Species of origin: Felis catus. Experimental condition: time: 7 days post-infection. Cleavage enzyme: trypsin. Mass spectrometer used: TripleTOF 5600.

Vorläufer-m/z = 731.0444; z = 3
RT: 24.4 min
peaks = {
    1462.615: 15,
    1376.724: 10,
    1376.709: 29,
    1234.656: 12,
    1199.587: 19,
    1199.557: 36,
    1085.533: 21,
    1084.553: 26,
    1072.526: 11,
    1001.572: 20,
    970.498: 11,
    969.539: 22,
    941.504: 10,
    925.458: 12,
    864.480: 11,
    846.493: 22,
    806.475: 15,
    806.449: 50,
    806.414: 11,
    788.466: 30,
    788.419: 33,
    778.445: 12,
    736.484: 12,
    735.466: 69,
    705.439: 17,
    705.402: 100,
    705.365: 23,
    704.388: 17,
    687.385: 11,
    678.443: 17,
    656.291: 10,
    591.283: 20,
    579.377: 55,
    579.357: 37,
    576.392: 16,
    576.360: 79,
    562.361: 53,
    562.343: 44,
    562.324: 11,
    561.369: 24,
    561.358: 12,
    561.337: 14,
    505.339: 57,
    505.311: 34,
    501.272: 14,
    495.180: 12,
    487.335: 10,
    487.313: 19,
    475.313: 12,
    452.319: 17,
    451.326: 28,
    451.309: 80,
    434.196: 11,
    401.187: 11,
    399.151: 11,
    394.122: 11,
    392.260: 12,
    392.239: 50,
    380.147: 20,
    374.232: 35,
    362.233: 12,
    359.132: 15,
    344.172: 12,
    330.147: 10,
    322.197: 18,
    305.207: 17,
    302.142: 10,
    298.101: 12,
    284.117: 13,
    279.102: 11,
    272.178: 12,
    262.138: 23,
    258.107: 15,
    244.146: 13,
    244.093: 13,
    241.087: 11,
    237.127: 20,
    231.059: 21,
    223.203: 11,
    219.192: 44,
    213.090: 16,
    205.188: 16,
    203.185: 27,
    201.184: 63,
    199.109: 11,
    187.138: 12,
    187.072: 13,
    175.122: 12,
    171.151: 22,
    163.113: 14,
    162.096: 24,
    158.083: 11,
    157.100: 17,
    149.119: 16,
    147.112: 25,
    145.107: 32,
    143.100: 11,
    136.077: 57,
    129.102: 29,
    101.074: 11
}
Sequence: [iTRAQ8plex]-SLAETYDDQEGVQK[iTRAQ8plex], probability 0.99
Mods: an iTRAQ 8-plex tag on the N-terminus and an iTRAQ 8-plex tag on K14 | Chemical formula: C80[13C]14H151N23[15N]2O34 | Theoretical neutral mass: 2190.1266 Da | Error: -6.9 ppm | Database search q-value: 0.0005 | Species: Felis catus | Precursor neutral mass: 2190.111 Da
Assigned peaks: 136.077 is immonium Y | 380.147 is internal-TYD | 392.239 is b1+ | 394.122 is internal-YDD | 451.326 is y1+ | 487.313 is b2-H2O+ | 561.369 is y2-H2O+ | 562.343 is y2-NH3+ | 576.360 is b3+ | 579.377 is y2+ | 678.443 is y3+ | 687.385 is b4-H2O+ | 705.402 is b4+ | 735.466 is y4+ | 806.449 is b5+ | 846.493 is y5-H2O+ | 1084.553 is b7+ | 1199.587 is b8+